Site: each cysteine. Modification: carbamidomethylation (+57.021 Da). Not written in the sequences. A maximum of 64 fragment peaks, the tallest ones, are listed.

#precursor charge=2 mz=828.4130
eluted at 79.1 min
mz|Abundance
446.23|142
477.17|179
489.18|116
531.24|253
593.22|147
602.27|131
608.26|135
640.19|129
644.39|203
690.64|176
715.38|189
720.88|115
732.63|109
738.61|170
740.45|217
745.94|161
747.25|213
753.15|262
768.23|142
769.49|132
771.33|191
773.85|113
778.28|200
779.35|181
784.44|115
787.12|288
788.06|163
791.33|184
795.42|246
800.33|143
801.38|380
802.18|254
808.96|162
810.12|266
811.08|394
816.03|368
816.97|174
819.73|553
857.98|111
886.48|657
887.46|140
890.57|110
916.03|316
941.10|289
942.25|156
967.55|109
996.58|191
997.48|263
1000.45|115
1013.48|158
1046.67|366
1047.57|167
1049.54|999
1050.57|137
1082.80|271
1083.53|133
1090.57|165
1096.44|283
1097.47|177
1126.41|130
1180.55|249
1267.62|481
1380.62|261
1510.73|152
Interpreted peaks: y4 = 446.23 | y5 +F = 593.22 | y6 +F = 740.45 | y8 +QV = 967.55 | y9 +E = 1096.44 | y12 2+ +MNV = 720.88 | b8 = 916.03 | precursor-H2O 2+ = 819.73 | y9 isotope = 1097.47
First choice: TNMNVEQVFFSIAR
Confidence: very high, 99%
PTMs: none
Monoisotopic mass: 1654.8137 Da
Error: -1.4 ppm
Intensity explained: 14%
Bond coverage: 6 of 13
Measured neutral mass: 1654.811 Da
Order not fixed by the main ion series: T1-N2, M3-V5, Q7-V8, S11-R14

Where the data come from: The proteins were cleaved with trypsin. Precursors were fragmented using CID. Fragment masses are of low resolution, good to about 0.5 m/z.